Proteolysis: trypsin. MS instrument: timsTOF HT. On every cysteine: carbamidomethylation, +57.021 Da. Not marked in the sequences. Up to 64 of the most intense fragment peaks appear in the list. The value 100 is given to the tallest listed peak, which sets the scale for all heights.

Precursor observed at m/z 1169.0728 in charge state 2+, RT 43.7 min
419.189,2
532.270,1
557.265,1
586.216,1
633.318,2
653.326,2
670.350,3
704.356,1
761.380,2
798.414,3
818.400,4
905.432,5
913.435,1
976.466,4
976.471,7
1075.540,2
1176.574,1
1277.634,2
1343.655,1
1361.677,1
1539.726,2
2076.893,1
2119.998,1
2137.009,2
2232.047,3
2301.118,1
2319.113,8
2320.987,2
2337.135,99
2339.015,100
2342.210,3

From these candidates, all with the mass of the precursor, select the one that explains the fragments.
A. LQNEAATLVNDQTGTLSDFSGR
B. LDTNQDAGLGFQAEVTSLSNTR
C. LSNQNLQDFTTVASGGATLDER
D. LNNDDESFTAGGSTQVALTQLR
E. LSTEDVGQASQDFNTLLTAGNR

C, namely LSNQNLQDFTTVASGGATLDER.

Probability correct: 0.99
Fragment ions: 419.189 = y3, 532.270 = y4, 633.318 = y5, 704.356 = y6, 761.380 = y7, 818.400 = y8, 905.432 = y9, 976.471 = y10, 1075.540 = y11, 1176.574 = y12, 1277.634 = y13, 1539.726 = y15, 2137.009 = y20, 557.265 = b5, 670.350 = b6, 798.414 = b7, 913.435 = b8, 1361.677 = b12, 2119.998 = y20-NH3, 653.326 = b6-NH3, 1343.655 = b12-H2O, 2337.135 = precursor